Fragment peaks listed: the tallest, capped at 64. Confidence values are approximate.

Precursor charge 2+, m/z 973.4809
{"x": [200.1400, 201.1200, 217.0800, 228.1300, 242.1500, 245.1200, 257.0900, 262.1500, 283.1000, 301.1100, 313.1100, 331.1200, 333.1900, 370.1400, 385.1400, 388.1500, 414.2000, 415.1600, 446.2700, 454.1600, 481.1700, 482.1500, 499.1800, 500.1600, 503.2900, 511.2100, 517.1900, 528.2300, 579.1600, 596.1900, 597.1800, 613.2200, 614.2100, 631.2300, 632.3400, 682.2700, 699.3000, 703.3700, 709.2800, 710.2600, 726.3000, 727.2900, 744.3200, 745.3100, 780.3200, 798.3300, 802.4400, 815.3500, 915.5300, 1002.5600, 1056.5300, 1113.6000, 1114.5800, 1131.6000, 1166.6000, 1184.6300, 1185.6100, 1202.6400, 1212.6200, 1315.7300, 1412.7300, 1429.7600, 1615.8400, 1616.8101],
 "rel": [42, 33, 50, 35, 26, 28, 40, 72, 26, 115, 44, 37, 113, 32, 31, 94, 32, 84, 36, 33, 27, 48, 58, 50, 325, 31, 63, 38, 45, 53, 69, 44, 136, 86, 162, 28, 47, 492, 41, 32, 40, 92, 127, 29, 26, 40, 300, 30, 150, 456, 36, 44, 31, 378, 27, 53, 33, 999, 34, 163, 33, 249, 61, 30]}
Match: DTNGENIAESLVAEGLASR
Match confidence: 99%
PTMs: none
Formula: C79H132N24O33
Calculated mass: 1944.9389 Da
Error: +4.3 ppm
Intensity explained: 84%
Cleavages seen: 16 of 18
Observed mass: 1944.947 Da
Identified fragments: 262.1500 [y2+]; 333.1900 [y3+]; 446.2700 [y4+]; 503.2900 [y5+]; 632.3400 [y6+]; 703.3700 [y7+]; 802.4400 [y8+]; 915.5300 [y9+]; 1002.5600 [y10+]; 1131.6000 [y11+]; 1202.6400 [y12+]; 1315.7300 [y13+]; 1429.7600 [y14+]; 1615.8400 [y16+]; 217.0800 [b2+]; 331.1200 [b3+]; 388.1500 [b4+]; 517.1900 [b5+]; 631.2300 [b6+]; 744.3200 [b7+]; 815.3500 [b8+]; 245.1200 [y2-NH3+]; 1113.6000 [y11-H2O+]; 1114.5800 [y11-NH3+]; 1184.6300 [y12-H2O+]; 1185.6100 [y12-NH3+]; 1412.7300 [y14-NH3+]; 313.1100 [b3-H2O+]; 370.1400 [b4-H2O+]; 499.1800 [b5-H2O+]; 500.1600 [b5-NH3+]; 613.2200 [b6-H2O+]; 614.2100 [b6-NH3+]; 726.3000 [b7-H2O+]; 727.2900 [b7-NH3+]; 798.3300 [b8-NH3+]; 242.1500 [GLA internal]; 414.2000 [GENI internal]; 415.1600 [NGEN internal]

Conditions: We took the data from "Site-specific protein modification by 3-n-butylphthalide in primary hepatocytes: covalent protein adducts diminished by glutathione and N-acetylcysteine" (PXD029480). The sample was prepared from Rattus norvegicus. The protease here was trypsin. Spectra from Q Exactive HF-X.